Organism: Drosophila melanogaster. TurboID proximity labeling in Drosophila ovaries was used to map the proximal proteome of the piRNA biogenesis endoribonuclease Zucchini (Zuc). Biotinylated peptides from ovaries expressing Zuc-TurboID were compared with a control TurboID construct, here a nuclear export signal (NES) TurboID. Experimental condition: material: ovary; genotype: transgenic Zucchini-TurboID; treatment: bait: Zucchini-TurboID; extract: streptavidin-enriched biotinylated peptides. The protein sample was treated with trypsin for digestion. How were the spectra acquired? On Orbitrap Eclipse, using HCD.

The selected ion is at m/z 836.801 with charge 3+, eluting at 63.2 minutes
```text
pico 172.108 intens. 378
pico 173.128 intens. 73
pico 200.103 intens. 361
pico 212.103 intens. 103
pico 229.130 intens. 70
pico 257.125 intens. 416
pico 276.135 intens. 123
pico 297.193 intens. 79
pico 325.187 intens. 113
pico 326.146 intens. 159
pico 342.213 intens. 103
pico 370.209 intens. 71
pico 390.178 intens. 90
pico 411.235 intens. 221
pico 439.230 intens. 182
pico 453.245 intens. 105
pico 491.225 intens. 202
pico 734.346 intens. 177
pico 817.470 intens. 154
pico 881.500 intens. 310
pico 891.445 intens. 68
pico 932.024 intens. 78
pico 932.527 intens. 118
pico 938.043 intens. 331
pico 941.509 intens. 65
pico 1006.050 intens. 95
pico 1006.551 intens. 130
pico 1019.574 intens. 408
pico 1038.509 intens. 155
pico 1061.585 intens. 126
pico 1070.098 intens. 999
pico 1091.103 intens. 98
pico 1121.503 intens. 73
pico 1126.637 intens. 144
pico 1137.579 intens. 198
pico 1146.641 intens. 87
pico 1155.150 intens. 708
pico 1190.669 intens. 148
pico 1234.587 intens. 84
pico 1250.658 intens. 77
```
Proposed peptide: [Carbamidomethyl]-AAGITYIQYSNIAARILRESLK (uncertain)
Labelled peaks:
817.470,y14^2+
881.500,y15^2+
938.043,y16^2+
1019.574,y17^2+
1070.098,y18^2+
1126.637,y19^2+
1155.150,y20^2+
1190.669,y21^2+
200.103,b2
257.125,b3
370.209,b4
1061.585,y18-17^2+
1146.641,y20-17^2+
453.245,b5-18
172.108,a2
229.130,a3
342.213,a4